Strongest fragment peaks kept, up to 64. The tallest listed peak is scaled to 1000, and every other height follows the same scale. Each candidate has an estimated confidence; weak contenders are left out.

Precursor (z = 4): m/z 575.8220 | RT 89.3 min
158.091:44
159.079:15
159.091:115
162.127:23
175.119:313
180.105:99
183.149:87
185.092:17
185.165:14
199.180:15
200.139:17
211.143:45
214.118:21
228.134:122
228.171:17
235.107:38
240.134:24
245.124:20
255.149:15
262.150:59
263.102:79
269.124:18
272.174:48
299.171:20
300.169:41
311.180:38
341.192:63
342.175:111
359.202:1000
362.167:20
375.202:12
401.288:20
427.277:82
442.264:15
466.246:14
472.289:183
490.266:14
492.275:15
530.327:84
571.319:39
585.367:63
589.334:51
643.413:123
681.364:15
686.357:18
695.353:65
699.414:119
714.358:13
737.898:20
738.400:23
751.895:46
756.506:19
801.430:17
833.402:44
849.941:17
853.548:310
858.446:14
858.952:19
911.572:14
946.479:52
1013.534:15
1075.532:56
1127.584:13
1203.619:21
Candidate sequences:
1) FDVKVDEIEKWIVNLLPSR [firm, 99%]
Molecular formula: C107H170N26O30
Calculated mass: 2299.2576 Da
Precursor mass error: +0.6 ppm
Intensity explained: 77%
Bonds covered: 16 of 18
Source protein: 40S ribosomal protein S15a (PHATRDRAFT_23691, B7GCP9)
Neutral mass: 2299.259 Da
Peak assignments:
y_3: 359.20
y_1: 175.12
y_4: 472.29
y_4-17^2: 228.13
y_6: 699.41
immonium W: 159.09
y_3-17: 342.18
y_3^2: 180.11
internal-LP-28: 183.15
b_2: 263.10
b_11^2: 695.35
y_5: 585.37
y_3-18: 341.19
y_2: 262.15
b_9: 1075.53
b_8: 946.48
b_5: 589.33
internal-WI-28: 272.17
b_12^2: 751.90
internal-LP: 211.14
y_1-17: 158.09
b_7: 833.40
internal-WI: 300.17
y_14^3: 571.32
a_2: 235.11
b_10: 1203.62
internal-VN: 214.12
y_2-17: 245.12
b_3: 362.17
b_14^2 isotope: 858.95
b_6-18: 686.36
internal-VK: 228.17
b_14-17^2: 849.94
b_13^2: 801.43
internal-PS: 185.09
internal-DVKV: 442.26
b_14^2: 858.45
b_4: 490.27
y_8: 911.57

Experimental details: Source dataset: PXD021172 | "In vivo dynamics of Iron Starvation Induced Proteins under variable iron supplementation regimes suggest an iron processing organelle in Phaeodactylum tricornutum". The sample was sourced from Phaeodactylum tricornutum. Sample details: material: cells. The enzyme used for digestion was trypsin. Instrument used: Q Exactive Plus.